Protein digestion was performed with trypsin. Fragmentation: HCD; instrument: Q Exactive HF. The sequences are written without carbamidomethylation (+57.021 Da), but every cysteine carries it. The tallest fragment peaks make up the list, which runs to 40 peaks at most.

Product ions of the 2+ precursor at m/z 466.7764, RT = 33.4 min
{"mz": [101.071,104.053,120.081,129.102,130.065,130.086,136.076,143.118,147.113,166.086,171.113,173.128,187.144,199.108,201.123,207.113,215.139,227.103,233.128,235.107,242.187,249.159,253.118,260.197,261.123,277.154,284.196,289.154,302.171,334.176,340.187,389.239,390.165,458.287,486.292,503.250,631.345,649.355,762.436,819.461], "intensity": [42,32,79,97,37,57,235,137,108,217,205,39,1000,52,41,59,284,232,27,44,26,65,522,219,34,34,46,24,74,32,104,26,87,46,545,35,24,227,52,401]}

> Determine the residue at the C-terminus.
K, lysine.

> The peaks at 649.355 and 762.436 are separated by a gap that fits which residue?
Gap: 113.081 | Match: leucine or isoleucine (L/I) | Residue mass: 113.084

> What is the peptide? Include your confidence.
IGIYPEIK [secure, 99%]

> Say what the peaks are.
147.11 (y1) | 260.20 (y2) | 389.24 (y3) | 486.29 (y4) | 649.36 (y5) | 762.44 (y6) | 819.46 (y7) | 171.11 (b2) | 284.20 (b3) | 129.10 (y1-H2O) | 130.09 (y1-NH3) | 242.19 (y2-H2O) | 631.35 (y5-H2O) | 143.12 (a2) | 199.11 (internal-PE-CO) | 227.10 (internal-PE) | 233.13 (internal-YP-CO) | 249.16 (internal-IY-CO) | 261.12 (internal-YP) | 277.15 (internal-IY) | 334.18 (internal-GIY) | 340.19 (internal-PEI) | 390.17 (internal-YPE) | 503.25 (internal-IYPE) | 136.08 (Y immonium)